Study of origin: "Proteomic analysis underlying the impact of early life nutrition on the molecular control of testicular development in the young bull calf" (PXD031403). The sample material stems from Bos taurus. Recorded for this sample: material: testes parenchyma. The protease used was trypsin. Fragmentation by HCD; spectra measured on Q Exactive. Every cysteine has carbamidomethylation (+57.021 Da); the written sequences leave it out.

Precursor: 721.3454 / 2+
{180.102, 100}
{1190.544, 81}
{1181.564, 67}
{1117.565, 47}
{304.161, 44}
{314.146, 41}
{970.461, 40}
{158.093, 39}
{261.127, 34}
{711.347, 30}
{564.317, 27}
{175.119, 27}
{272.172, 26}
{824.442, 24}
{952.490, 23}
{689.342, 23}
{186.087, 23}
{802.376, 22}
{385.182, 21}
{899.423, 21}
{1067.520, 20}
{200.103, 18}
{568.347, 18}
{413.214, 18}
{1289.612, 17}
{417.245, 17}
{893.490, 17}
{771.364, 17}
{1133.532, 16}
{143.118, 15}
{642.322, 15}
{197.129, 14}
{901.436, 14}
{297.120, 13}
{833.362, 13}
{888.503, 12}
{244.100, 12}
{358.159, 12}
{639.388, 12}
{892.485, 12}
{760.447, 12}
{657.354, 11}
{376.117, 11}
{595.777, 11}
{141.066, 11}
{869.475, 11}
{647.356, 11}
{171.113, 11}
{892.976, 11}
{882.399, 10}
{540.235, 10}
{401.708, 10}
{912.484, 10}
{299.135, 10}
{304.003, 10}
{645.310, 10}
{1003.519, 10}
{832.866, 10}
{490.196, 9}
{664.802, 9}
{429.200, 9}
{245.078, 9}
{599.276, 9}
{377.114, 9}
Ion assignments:
y1: 175.119
y2: 304.161
y3: 417.245
y4: 564.317
y5: 711.347
y7: 952.490
y8: 1067.520
y9: 1181.564
y10^2+: 664.802
b2: 261.127
b4: 490.196
y1-NH3: 158.093
y8-CH4SO: 1003.519
y9-CH4SO: 1117.565
b2-CH4SO: 197.129
precursor-CH4SO^2+: 689.342
internal-M(+15.99)ND: 377.114
First choice: IM(+15.99)NDQLM(+15.99)FLER
Confidence: firm
Mods: oxidation on M2 and oxidation on M7
Formula: C61H100N16O20S2
Intensity explained: 34%
Bond coverage: 9 of 10
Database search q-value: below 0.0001
Precursor neutral mass: 1440.676 Da
Order not shown by the fragments: Q5-L6